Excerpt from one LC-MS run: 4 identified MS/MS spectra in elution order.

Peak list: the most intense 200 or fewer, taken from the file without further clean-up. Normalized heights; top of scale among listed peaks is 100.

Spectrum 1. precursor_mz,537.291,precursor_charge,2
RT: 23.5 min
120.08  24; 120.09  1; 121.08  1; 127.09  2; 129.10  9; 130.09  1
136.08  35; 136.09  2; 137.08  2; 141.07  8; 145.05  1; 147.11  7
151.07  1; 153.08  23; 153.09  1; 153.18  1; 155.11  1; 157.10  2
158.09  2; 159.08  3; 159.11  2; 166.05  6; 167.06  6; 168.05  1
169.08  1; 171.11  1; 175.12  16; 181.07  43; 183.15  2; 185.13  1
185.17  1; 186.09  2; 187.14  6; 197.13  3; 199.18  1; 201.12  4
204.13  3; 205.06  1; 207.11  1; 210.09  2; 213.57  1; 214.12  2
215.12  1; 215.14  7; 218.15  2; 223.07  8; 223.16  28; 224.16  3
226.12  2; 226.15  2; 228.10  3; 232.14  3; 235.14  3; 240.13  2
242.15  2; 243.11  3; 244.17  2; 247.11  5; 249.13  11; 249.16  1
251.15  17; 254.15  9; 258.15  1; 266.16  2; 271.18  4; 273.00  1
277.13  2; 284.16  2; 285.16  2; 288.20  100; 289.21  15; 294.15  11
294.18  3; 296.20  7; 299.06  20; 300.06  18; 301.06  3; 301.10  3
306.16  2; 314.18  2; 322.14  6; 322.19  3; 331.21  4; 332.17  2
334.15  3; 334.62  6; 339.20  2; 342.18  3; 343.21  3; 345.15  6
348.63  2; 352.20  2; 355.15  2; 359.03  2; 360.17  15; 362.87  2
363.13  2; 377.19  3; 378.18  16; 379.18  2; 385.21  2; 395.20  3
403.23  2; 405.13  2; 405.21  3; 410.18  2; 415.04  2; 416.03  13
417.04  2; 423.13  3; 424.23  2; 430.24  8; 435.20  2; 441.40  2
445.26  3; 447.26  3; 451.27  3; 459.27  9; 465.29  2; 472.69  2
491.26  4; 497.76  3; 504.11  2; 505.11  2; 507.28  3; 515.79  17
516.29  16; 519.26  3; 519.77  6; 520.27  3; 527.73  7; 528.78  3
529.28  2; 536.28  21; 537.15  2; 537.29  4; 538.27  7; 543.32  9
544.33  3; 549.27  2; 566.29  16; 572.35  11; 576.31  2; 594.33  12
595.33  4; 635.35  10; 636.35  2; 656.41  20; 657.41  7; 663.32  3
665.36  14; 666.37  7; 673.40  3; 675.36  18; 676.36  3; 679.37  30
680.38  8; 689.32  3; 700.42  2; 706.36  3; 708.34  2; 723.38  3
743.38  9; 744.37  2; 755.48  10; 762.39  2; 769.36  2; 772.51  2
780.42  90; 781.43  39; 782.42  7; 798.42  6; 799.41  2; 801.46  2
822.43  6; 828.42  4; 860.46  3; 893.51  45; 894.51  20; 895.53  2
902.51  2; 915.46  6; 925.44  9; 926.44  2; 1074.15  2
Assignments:
mz,ion
175.12,y1 +R
288.20,y2 +I
403.23,y3 +D
566.29,y4 +Y
679.37,y5 +L
780.42,y6 +T
893.51,y7 +I
447.26,y7 2+
181.07,b1 +(carb)-H
294.15,b2 +I
395.20,b3 +T
158.09,y1-NH3
271.18,y2-NH3
385.21,y3-H2O
549.27,y4-NH3
377.19,b3-H2O
153.08,a1
266.16,a2
528.78,prec-NH3 2+
537.29,prec 2+
187.14,internal-IT-CO
197.13,internal-IT-H2O
215.14,internal-IT
136.08,imm Y
137.08,imm Y M+1
289.21,y2 M+1
529.28,prec-NH3 2+ M+1
680.38,y5 M+1
781.43,y6 M+1
894.51,y7 M+1
895.53,y7 M+2
Best hit: (carb)-HITLYDIR - 0.99
Molecular formula: C48H76N14O14 | Bond coverage: 7 of 7 | From protein: Transcription elongation factor SPT6 (SUPT6H, Q7KZ85) | Order not fixed by the main ion series: none

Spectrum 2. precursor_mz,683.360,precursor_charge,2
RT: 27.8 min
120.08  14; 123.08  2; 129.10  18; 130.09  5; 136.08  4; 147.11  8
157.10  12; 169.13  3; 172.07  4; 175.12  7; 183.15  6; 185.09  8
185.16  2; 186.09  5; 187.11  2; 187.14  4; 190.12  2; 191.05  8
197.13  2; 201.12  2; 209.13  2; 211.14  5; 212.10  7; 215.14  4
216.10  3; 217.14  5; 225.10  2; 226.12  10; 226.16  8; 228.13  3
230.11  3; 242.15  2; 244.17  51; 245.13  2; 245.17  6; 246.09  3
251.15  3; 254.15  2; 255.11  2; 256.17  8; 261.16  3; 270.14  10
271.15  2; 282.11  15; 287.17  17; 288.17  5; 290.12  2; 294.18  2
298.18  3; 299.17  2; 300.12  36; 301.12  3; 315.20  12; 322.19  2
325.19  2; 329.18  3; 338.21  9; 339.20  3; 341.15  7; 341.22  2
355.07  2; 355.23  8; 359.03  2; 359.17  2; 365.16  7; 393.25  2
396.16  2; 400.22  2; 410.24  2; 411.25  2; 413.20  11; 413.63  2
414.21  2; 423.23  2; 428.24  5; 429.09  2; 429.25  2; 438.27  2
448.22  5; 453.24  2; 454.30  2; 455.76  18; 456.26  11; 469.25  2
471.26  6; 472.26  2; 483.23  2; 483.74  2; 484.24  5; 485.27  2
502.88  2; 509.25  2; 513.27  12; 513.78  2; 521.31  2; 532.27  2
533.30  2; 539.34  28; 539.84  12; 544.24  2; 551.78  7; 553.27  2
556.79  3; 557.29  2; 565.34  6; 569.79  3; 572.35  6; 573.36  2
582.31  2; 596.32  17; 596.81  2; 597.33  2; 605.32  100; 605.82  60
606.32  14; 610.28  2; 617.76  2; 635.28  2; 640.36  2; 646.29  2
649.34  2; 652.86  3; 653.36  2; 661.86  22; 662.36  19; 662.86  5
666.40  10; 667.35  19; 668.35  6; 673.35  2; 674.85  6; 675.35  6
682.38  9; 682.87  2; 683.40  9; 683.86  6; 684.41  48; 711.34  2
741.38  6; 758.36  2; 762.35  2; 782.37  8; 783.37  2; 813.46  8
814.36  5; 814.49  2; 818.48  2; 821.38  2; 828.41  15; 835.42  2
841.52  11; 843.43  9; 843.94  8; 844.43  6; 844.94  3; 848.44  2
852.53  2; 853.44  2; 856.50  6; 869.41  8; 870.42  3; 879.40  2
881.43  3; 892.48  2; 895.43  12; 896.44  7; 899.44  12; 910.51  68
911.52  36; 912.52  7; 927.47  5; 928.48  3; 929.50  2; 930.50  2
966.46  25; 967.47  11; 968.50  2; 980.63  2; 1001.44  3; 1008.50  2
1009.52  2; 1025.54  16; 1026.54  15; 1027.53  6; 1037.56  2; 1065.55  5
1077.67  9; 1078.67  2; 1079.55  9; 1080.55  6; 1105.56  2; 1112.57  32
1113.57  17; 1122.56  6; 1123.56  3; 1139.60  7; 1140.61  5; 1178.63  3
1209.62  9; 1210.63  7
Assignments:
mz,ion
147.11,y1 +K
244.17,y2 +P
315.20,y3 +A
565.34,y5 +HL
813.46,y7 +FT
910.51,y8 +P
455.76,y8 2+
1025.54,y9 +D
513.27,y9 2+
1112.57,y10 +S
556.79,y10 2+
1209.62,y11 +P
605.32,y11 2+
157.10,b1 +(carb)-L
254.15,b2 +P
553.27,b5 +SDP
1122.56,b10
130.09,y1-NH3
298.18,y3-NH3
325.19,y6-NH3 2+
1008.50,y9-NH3
596.32,y11-H2O 2+
129.10,a1
226.16,a2
674.85,prec-NH3 2+
185.09,internal-PS
245.13,internal-PF
251.15,internal-HL
282.11,internal-PSD-H2O
300.12,internal-PSD
322.19,internal-HLA
423.23,internal-THLA
483.23,internal-PFTH
544.24,internal-PSDPF
667.35,internal-PFTHLA
120.08,imm F
245.17,y2 M+1
301.12,internal-PSD M+1
456.26,y8 2+ M+1
513.78,y9 2+ M+1
557.29,y10 2+ M+1
605.82,y11 2+ M+1
606.32,y11 2+ M+2
675.35,prec-NH3 2+ M+1
911.52,y8 M+1
912.52,y8 M+2
1026.54,y9 M+1
1113.57,y10 M+1
1123.56,b10 M+1
1210.63,y11 M+1
Best hit: (carb)-LPSDPFTHLAPK - 0.99
Molecular formula: C63H96N16O18 | Bond coverage: 9 of 11 | From protein: Endoribonuclease Dicer (DICER1, Q9UPY3) | Order not fixed by the main ion series: F6-T7, H8-L9

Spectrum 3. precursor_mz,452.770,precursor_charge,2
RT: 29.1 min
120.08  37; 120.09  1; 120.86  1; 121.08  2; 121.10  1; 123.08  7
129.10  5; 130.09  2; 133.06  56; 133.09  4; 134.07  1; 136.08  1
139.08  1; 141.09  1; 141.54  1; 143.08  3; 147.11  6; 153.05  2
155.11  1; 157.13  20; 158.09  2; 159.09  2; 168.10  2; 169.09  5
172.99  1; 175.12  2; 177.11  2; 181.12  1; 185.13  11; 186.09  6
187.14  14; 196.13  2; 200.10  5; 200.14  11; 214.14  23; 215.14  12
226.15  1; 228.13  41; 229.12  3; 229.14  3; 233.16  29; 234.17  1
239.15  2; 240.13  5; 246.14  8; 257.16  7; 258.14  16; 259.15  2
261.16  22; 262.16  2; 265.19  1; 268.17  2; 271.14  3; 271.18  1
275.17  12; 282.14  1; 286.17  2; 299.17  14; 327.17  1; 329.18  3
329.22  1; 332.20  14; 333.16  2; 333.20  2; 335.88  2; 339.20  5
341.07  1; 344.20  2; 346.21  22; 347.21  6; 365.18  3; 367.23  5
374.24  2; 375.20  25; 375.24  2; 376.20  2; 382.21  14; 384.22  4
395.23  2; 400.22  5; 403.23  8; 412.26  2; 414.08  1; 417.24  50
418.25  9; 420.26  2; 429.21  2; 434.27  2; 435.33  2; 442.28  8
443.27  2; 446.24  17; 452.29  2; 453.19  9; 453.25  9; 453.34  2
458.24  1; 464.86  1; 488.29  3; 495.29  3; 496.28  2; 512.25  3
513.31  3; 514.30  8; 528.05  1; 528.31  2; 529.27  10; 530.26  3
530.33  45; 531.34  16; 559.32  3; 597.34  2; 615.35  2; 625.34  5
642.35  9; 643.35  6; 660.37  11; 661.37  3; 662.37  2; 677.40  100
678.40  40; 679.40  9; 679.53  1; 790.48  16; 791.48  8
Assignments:
mz,ion
147.11,y1 +K
275.17,y2 +Q
346.21,y3 +A
417.24,y4 +A
530.33,y5 +L
677.40,y6 +F
339.20,y6 2+
790.48,y7 +I
228.13,b2 +(carb)-AI
375.20,b3 +F
488.29,b4 +L
559.32,b5 +A
129.10,y1-H2O
130.09,y1-NH3
257.16,y2-H2O
258.14,y2-NH3
329.18,y3-NH3
400.22,y4-NH3
513.31,y5-NH3
660.37,y6-NH3
200.14,a2
143.08,internal-AA
157.13,internal-LA-CO
185.13,internal-LA
200.10,internal-AQ
233.16,internal-IF-CO
261.16,internal-IF
271.14,internal-AAQ
332.20,internal-FLA
374.24,internal-IFL
384.22,internal-LAAQ
403.23,internal-FLAA
120.08,imm F
121.08,imm F M+1
229.14,b2 M+1
234.17,internal-IF-CO M+1
262.16,internal-IF M+1
333.20,internal-FLA M+1
347.21,y3 M+1
376.20,b3 M+1
418.25,y4 M+1
531.34,y5 M+1
661.37,y6-NH3 M+1
678.40,y6 M+1
679.40,y6 M+2
791.48,y7 M+1
Best hit: (carb)-AIFLAAQK - 0.90
Molecular formula: C42H69N11O11 | Bond coverage: 7 of 7 | From protein: Large ribosomal subunit protein uL11m (MRPL11, Q9Y3B7) | Order not fixed by the main ion series: none

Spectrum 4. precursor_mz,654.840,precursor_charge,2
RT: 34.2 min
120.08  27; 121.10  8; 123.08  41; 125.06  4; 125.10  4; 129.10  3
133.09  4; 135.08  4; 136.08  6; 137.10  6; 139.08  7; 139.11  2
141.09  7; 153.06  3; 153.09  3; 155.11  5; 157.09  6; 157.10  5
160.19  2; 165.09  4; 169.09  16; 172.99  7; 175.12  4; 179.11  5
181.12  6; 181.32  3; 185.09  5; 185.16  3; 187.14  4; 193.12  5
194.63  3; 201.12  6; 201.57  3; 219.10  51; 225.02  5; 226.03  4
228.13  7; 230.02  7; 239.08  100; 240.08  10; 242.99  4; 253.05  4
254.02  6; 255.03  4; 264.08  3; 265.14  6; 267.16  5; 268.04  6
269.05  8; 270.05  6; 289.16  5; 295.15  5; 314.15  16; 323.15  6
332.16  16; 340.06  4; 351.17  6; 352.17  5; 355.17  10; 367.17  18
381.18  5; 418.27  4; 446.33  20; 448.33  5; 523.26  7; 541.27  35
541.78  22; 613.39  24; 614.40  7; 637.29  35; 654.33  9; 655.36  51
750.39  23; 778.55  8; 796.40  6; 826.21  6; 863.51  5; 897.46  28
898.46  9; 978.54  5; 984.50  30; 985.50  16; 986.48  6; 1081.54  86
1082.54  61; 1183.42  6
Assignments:
mz,ion
175.12,y1 +R
289.16,y2 +N
523.26,y4 +SF
637.29,y5 +N
750.39,y6 +L
897.46,y7 +F
984.50,y8 +S
1081.54,y9 +P
541.27,y9 2+
228.13,b2 +(carb)-AI
314.15,internal-PSF-H2O
332.16,internal-PSF
120.08,imm F
541.78,y9 2+ M+1
898.46,y7 M+1
985.50,y8 M+1
1082.54,y9 M+1
Best hit: (carb)-AIPSFLNSFNR - 0.99
Molecular formula: C59H89N17O17 | Bond coverage: 8 of 10 | From protein: Unhealthy ribosome biogenesis protein 2 homolog (URB2, Q14146) | Order not fixed by the main ion series: A1-I2, S8-F9

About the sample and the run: The sample was sourced from Homo sapiens. Conditions of this sample: run type: fraction series; strain: HEK293; material: cells; fraction: 08. Protease for the digest: trypsin. The technique used to fragment the peptides was HCD.